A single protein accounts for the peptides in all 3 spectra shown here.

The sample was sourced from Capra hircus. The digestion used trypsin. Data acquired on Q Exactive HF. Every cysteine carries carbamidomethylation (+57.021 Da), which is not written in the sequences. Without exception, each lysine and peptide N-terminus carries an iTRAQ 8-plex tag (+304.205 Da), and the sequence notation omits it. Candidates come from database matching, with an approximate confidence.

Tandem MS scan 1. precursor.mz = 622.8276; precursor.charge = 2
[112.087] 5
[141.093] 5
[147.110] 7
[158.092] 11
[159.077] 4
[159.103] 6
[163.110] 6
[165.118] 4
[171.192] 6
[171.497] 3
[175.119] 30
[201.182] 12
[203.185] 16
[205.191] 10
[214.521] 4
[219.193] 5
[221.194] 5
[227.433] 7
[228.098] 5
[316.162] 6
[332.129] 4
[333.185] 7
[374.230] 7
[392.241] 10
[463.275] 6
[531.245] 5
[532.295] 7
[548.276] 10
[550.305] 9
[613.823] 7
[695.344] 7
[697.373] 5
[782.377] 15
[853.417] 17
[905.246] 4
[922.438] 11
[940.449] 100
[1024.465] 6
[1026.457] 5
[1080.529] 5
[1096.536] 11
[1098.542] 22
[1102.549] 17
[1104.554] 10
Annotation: 175.119 y1 +R | 333.185 y3 +GT | 548.276 y5 +SQ | 695.344 y6 +F | 782.377 y7 +S | 853.417 y8 +A | 392.241 b1 +S | 463.275 b2 +A | 550.305 b3 +S | 697.373 b4 +F | 158.092 y1-NH3 | 316.162 y3-NH3 | 531.245 y5-NH3 | 532.295 b3-H2O | 613.823 precursor-H2O++ | 112.087 imm(R-NH3)
Hits:
1) SASFSQGTR [99%]

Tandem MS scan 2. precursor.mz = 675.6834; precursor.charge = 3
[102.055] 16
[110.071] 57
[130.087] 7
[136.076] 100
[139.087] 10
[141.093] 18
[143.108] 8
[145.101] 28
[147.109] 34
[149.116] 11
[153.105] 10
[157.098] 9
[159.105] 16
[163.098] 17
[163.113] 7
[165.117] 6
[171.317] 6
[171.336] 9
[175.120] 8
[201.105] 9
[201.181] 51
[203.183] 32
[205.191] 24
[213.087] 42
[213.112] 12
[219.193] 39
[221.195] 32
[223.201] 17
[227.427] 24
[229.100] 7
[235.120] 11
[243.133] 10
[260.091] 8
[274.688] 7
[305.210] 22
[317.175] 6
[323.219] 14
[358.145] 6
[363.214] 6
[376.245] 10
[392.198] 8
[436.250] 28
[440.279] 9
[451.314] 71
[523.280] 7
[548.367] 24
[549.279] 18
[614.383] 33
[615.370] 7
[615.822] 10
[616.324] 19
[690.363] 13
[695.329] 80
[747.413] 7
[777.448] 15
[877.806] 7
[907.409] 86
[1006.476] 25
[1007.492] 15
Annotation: 451.314 y1 +K | 614.383 y2 +Y | 777.448 y3 +Y | 436.250 b1 +M | 523.280 b2 +S | 695.329 b4 +GD | 907.409 b6 +PD | 1006.476 b7 +V | 102.055 imm(E) | 136.076 imm(Y) | 305.210 tag ion
Hits:
1) MSGDPDVLEYYK [99%]

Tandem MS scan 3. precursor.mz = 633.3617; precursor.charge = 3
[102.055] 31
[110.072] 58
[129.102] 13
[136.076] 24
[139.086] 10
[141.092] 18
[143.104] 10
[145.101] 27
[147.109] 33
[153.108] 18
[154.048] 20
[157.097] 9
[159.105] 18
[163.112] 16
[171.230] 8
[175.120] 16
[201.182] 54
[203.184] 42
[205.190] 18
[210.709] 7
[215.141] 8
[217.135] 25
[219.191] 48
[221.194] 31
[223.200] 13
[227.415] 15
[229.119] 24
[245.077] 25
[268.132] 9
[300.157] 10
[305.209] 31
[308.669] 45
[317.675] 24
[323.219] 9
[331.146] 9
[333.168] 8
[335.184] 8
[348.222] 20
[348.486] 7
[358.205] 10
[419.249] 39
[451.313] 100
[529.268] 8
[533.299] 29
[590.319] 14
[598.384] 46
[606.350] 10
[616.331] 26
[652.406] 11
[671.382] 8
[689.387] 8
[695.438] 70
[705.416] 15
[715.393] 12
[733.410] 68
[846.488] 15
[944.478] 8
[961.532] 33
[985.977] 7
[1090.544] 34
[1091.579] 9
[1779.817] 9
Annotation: 451.313 y1 +K | 598.384 y2 +F | 695.438 y3 +P | 348.222 y3++ | 419.249 b1 +N | 533.299 b2 +N | 733.410 b4 +TV | 846.488 b5 +I | 961.532 b6 +D | 1090.544 b7 +E | 616.331 b3-H2O | 715.393 b4-H2O | 944.478 b6-NH3 | 606.350 a3 | 705.416 a4 | 102.055 imm(E) | 305.209 tag ion
Hits:
1) NNTVIDELPFK [99%]

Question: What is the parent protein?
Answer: GRB2 associated binding protein 2 (GAB2, A0A452F0U2).

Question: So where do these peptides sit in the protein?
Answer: MSGDPDVLEYYK (41-52), SASFSQGTR (210-218), NNTVIDELPFK (536-546).

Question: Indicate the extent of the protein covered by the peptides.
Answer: Coverage by residue: 32 of 680 (5%).